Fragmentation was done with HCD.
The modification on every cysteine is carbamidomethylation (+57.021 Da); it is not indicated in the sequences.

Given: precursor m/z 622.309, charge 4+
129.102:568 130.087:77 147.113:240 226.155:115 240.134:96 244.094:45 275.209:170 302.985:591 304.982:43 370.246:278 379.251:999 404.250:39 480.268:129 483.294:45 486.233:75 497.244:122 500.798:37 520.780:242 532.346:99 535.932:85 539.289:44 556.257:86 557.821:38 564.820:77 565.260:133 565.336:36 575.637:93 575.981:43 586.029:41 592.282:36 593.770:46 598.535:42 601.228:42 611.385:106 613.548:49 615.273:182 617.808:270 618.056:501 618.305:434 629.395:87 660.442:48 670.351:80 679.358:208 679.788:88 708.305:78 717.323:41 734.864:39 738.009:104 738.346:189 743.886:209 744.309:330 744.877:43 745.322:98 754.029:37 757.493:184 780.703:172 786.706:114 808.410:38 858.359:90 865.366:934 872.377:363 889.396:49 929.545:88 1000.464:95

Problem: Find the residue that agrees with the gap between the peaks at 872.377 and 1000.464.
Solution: The gap comes to 128.087. The residue that fits is lysine (K), residue mass 128.095.

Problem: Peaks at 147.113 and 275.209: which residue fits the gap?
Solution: A residue mass of 128.095, that of lysine (K), matches the observed gap of 128.096.

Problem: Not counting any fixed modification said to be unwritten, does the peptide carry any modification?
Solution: Nope.

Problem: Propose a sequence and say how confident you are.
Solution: AREEEEQKEGGDGAAGDPKKEKK, 99%

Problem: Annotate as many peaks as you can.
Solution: 147.11 -> y1, 275.21 -> y2, 404.25 -> y3, 532.35 -> y4, 660.44 -> y5, 757.49 -> y6, 379.25 -> y6^2, 929.55 -> y8, 500.80 -> y9^2, 564.82 -> y11^2, 679.36 -> y14^2, 743.89 -> y15^2, 486.23 -> b4, 615.27 -> b5, 744.31 -> b6, 872.38 -> b7, 1000.46 -> b8, 565.26 -> b9^2, 593.77 -> b10^2, 679.79 -> b12^2, 708.31 -> b13^2, 865.37 -> b17^2, 738.01 -> b21^3, 780.70 -> b22^3, 129.10 -> y1-H2O, 130.09 -> y1-NH3, 370.25 -> y6-H2O^2, 670.35 -> y14-H2O^2, 556.26 -> b9-H2O^2, 617.81 -> p-H2O^4, 618.06 -> p-NH3^4, 226.16 -> int(PK), 244.09 -> int(EGG), 483.29 -> int(PKKE), 611.39 -> int(PKKEK), 618.31 -> p-NH3^4+i, 738.35 -> b21^3+i

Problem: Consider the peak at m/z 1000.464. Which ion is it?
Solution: The annotation at m/z 1000.464 is b8, which stands for the first 8 residues (AREEEEQK), charge 1+.

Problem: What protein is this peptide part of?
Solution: 28 kDa heat- and acid-stable phosphoprotein (PDAP1, Q13442), residues 34 to 56.

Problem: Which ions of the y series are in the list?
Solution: y1, y2, y3, y4, y5, y6, y8, y9, y11, y14 and y15.